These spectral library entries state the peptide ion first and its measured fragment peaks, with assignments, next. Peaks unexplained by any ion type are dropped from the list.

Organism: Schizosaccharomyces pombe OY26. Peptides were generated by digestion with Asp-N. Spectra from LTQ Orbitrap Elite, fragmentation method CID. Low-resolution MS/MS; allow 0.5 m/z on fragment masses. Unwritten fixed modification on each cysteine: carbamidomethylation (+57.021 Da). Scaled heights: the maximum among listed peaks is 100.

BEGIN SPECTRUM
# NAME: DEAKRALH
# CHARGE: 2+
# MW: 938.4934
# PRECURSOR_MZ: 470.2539
mass/charge	Abundance	annotation
155.95	49.0	y1
217.03	13.8	a2
245.00	15.8	b2
312.93	8.5	y5 2+
348.29	100.0	y6 2+
412.92	64.5	y7 2+
496.33	21.2	y4
497.38	8.9	y4 13C
624.45	21.7	y5
695.54	22.4	y6
766.42	6.7	b7-H2O
767.42	14.5	b7-NH3
784.46	72.0	b7
785.45	30.8	b7 13C
END SPECTRUM
Match probability: 99%

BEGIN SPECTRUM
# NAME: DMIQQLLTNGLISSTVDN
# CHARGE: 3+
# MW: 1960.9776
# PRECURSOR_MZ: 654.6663
mass/charge	Abundance	annotation
248.23	31.0	y2
360.26	11.7	b3
535.42	17.1	y5
599.27	18.0	b5-NH3
614.23	51.3	b11 2+
616.25	19.5	b5
622.36	60.9	y6
623.30	12.4	y6 13C
671.10	17.7	b12 2+
705.49	21.2	b13-H2O 2+
714.50	22.8	b13 2+
717.40	21.2	y7-H2O
729.32	28.6	b6
735.38	70.9	y7
736.48	23.0	y7 13C
831.48	20.7	y8-NH3
842.53	40.2	b7
843.70	14.5	b7 13C
849.16	100.0	b16-H2O 2+
915.46	20.1	b17 2+ or a8
943.74	15.9	b8
1114.43	28.0	b10
1227.67	12.9	b11
1340.97	13.7	b12
END SPECTRUM
Match probability: 99%

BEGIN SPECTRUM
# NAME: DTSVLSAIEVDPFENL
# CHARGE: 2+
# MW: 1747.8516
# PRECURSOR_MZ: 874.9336
mass/charge	Abundance	annotation
516.30	3.4	b5
585.22	4.5	b6-H2O
603.29	6.2	b6
619.37	20.6	y5
620.35	7.9	y5 13C
656.37	12.7	b7-H2O
674.35	9.3	b7
675.54	3.5	b7 13C
716.34	3.1	y6-H2O
717.32	9.4	y6-NH3
734.39	100.0	y6
735.36	53.3	y6 13C
769.43	24.3	b8-H2O
770.41	10.4	b8-H2O 13C
787.41	46.9	b8
788.43	21.3	b8 13C
833.38	14.9	y7
834.44	5.2	y7 13C
898.41	3.7	b9-H2O
916.60	12.4	b9
917.54	5.7	b9 13C
944.51	4.0	y8-H2O
945.54	4.7	y8-NH3
962.52	87.5	y8
963.44	61.0	y8 13C
997.53	17.6	b10-H2O
1015.54	86.1	b10
1016.51	61.4	b10 13C
1075.61	9.5	y9
1130.59	8.7	b11
1131.69	7.6	b11 13C
1146.57	8.8	y10
1147.69	5.6	y10 13C
1233.64	6.7	y11
END SPECTRUM
Match probability: 99%